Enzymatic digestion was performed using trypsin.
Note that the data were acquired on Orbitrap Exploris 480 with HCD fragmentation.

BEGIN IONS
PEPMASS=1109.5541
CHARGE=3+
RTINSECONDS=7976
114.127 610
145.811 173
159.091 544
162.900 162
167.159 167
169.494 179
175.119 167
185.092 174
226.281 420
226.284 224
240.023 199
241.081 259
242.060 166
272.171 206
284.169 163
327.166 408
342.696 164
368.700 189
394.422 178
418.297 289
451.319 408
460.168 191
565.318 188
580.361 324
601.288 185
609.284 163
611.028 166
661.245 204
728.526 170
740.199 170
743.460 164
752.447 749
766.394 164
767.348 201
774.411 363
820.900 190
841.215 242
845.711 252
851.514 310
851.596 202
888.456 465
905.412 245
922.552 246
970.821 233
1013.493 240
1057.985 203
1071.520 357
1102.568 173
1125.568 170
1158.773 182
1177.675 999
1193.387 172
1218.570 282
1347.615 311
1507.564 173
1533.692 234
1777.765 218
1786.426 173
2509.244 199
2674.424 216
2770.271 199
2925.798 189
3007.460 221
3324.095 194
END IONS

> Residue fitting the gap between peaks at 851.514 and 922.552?
The interval measures 71.038 and matches alanine (A), residue mass 71.037.

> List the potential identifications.
[+304.2071]-Y[+79.9663]ILNGGSEEWEDLTSAPSAAVTAEK[+304.2071] (0.95)

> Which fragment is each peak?
451.319 is y1, 580.361 is y2, 752.447 is y4, 851.514 is y5, 922.552 is y6, 1177.675 is y9, 774.411 is b3, 888.456 is b4, 1218.570 is b8, 1347.615 is b9, 1533.692 is b10, 1777.765 is b12, 1071.520 is b7-H2O, 327.166 is int APSA, 159.091 is Imm-W